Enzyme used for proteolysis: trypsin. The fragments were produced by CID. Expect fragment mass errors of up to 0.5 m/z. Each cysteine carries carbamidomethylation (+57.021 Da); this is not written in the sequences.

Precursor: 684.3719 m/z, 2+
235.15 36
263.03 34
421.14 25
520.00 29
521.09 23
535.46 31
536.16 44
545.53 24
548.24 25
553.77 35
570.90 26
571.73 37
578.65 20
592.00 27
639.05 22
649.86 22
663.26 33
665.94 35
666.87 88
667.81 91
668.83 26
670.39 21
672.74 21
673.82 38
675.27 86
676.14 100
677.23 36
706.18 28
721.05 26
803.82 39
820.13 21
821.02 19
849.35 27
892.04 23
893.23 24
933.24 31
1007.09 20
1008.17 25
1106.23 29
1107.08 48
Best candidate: LLAHLVEAEMNK
Match probability: 99%
Modifications: none
Molecular formula: C60H102N16O18S
Theoretical neutral mass: 1366.7279 Da
Share of listed intensity explained: 26%
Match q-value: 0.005
Precursor neutral mass: 1366.729 Da
Residues whose order the peaks leave open: L1-A3, A8-K12
Explained peaks: 676.14 [precursor-17^2], 675.27 [precursor-18^2], 536.16 [y9^2], 933.24 [y8], 592.00 [y5], 721.05 [y6], 548.24 [b5], 820.13 [y7]